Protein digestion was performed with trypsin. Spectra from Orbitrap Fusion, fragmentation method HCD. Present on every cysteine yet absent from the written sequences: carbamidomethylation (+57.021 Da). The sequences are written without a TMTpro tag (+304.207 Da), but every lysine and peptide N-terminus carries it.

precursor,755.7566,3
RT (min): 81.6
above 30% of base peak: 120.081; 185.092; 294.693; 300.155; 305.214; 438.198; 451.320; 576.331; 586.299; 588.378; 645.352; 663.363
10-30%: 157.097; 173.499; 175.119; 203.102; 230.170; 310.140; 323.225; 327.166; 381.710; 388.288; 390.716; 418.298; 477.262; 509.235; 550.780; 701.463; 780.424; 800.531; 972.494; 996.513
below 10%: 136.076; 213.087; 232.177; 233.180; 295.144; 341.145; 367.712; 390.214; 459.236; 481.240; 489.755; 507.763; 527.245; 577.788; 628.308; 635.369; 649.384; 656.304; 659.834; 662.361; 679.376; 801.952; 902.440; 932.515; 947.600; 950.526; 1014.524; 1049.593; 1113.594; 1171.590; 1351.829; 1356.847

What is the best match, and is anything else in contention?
{"GDVSPPDQAFFVLHK": 0.99}

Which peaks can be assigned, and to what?
451.320 [y1] | 588.378 [y2] | 294.693 [y2++] | 701.463 [y3] | 800.531 [y4] | 947.600 [y5] | 801.952 [y11++] | 477.262 [b2] | 576.331 [b3] | 663.363 [b4] | 972.494 [b7] | 1171.590 [b9] | 645.352 [b4-H2O] | 635.369 [a4] | 157.097 [internal-SP-CO] | 185.092 [internal-SP] | 213.087 [internal-PD] | 295.144 [internal-FF] | 310.140 [internal-PPD] | 341.145 [internal-PDQ] | 438.198 [internal-PPDQ] | 509.235 [internal-PPDQA] | 656.304 [internal-PPDQAF] | 120.081 [imm F] | 305.214 [intact tag]

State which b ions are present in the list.
b2, b3, b4, b7 and b9.

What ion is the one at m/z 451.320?
The peak at m/z 451.320 belongs to y1, i.e. the last residue (K), charge 1+.